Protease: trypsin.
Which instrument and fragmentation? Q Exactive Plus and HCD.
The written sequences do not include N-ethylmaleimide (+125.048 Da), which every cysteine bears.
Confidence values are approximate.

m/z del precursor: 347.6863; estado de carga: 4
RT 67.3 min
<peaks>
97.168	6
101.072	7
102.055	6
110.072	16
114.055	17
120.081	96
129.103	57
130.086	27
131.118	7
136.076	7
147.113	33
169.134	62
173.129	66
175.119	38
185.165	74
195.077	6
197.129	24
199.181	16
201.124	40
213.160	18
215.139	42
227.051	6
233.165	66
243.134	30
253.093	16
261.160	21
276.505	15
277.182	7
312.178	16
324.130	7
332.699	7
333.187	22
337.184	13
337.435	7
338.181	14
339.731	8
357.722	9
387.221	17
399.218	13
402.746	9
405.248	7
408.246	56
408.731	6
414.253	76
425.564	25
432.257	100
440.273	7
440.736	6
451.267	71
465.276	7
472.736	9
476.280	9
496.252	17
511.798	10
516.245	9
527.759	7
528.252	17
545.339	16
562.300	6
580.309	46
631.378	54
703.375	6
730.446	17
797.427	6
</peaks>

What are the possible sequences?
[Acetyl]-ADHAFHRPGPLK
Confidence in the match: 99%
Lower-ranked matches: n/a

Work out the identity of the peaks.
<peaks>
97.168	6 unassigned
101.072	7 unassigned
102.055	6 unassigned
110.072	16 imm H
114.055	17 b1
120.081	96 imm F
129.103	57 y1-H2O
130.086	27 y1-NH3
131.118	7 unassigned
136.076	7 unassigned
147.113	33 y1
169.134	62 unassigned
173.129	66 unassigned
175.119	38 unassigned
185.165	74 unassigned
195.077	6 unassigned
197.129	24 unassigned
199.181	16 unassigned
201.124	40 unassigned
213.160	18 unassigned
215.139	42 unassigned
227.051	6 unassigned
233.165	66 unassigned
243.134	30 unassigned
253.093	16 unassigned
261.160	21 unassigned
276.505	15 unassigned
277.182	7 unassigned
312.178	16 unassigned
324.130	7 unassigned
332.699	7 unassigned
333.187	22 unassigned
337.184	13 unassigned
337.435	7 unassigned
338.181	14 unassigned
339.731	8 unassigned
357.722	9 unassigned
387.221	17 y10 3+
399.218	13 unassigned
402.746	9 y7 2+
405.248	7 unassigned
408.246	56 unassigned
408.731	6 unassigned
414.253	76 unassigned
425.564	25 y11 3+
432.257	100 unassigned
440.273	7 unassigned
440.736	6 unassigned
451.267	71 unassigned
465.276	7 unassigned
472.736	9 unassigned
476.280	9 y8 2+
496.252	17 unassigned
511.798	10 y9 2+
516.245	9 b9 2+
527.759	7 unassigned
528.252	17 unassigned
545.339	16 unassigned
562.300	6 unassigned
580.309	46 unassigned
631.378	54 unassigned
703.375	6 unassigned
730.446	17 unassigned
797.427	6 unassigned
</peaks>

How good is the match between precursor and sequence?
Computed m/z 347.6862, giving +0.3 ppm error.

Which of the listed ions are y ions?
y1, y7, y8, y9, y10 and y11.